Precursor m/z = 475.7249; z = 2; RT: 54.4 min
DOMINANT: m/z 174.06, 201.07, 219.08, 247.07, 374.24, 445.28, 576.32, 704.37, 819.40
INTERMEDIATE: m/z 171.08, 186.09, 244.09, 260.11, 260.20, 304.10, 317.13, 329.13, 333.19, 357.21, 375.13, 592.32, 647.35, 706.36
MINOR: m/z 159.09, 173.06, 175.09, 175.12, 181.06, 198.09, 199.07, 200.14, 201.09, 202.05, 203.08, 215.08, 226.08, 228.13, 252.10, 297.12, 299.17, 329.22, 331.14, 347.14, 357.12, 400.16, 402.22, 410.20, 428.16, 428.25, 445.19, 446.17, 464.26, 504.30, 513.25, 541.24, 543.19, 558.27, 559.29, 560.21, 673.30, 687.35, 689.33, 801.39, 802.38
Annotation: 260.20 -> y2 +LK, 374.24 -> y3 +N, 445.28 -> y4 +A, 576.32 -> y5 +M, 647.35 -> y6 +A, 704.37 -> y7 +G, 819.40 -> y8 +D, 410.20 -> y8^2, 247.07 -> b2 +MD, 304.10 -> b3 +G, 375.13 -> b4 +A, 357.21 -> y3-17, 428.25 -> y4-17, 559.29 -> y5-17, 687.35 -> y7-17, 801.39 -> y8-18, 357.12 -> b4-18, 219.08 -> a2, 347.14 -> a4, 173.06 -> DG internal, 175.09 -> AM-28 internal, 186.09 -> AN internal, 200.14 -> NL-28 internal, 203.08 -> AM internal, 228.13 -> NL internal, 244.09 -> DGA internal, 260.11 -> GAM internal, 299.17 -> ANL internal, 317.13 -> MAN internal, 331.14 -> GAMA internal
Peptide: MDGAMANLK (secure, 99%)
Modifications: none; Theoretical neutral mass: 949.4361 Da; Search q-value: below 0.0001; Species: Ruegeria pomeroyi; Order taken from the database: L8-K9

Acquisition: Species listed for the study: Alteromonas macleodii and Ruegeria pomeroyi DSS-3. Sample details: strain: DSS-3; material: cells; medium: acetate. Protease: trypsin. Run on Orbitrap Fusion.